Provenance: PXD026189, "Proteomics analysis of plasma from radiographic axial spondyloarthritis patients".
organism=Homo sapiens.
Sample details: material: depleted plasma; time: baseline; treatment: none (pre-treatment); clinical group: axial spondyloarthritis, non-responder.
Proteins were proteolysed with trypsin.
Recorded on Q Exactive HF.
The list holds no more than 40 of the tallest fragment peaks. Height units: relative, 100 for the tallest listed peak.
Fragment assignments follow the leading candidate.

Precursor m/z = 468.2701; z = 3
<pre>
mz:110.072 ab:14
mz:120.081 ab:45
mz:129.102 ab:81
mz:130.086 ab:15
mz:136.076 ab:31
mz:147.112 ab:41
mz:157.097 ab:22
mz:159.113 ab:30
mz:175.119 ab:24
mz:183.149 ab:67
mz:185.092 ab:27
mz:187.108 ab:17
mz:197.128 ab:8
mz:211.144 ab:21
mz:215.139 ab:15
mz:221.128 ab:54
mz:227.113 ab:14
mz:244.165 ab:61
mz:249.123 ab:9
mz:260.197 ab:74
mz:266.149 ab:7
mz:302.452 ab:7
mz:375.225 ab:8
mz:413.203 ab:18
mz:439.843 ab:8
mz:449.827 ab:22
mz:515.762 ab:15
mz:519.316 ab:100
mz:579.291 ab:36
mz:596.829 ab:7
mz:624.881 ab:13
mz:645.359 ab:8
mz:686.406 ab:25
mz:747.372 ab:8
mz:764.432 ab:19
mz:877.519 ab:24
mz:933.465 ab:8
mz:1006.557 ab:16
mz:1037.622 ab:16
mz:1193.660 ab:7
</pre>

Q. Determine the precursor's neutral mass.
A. 1401.788 Da, obtained as 3 × (m/z − 1.00728).

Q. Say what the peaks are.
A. y1 +K = 147.11 | y2 +L = 260.20 | y3 +D = 375.23 | y6 +NFK = 764.43 | y7 +I = 877.52 | y8 +Q(deam) = 1006.56 | y10^2 +SV = 596.83 | y11^2 +P = 645.36 | b2 +IP = 211.14 | y1-H2O = 129.10 | y1-NH3 = 130.09 | a2 = 183.15 | PSVQ(deam) internal = 413.20 | Imm-F = 120.08

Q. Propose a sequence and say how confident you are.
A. IPSVQ(deam)INFKDLK (prob. 99%)

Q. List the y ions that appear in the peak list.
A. y1, y2, y3, y6, y7, y8, y10 and y11.

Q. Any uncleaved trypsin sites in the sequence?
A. The sequence shows 1: after K9.

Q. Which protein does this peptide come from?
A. Apolipoprotein B-100 (APOB, P04114), residues 2626 to 2637.

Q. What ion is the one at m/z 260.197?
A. Peak at m/z 260.197, assigned y2: the last 2 residues (LK), charge 1+.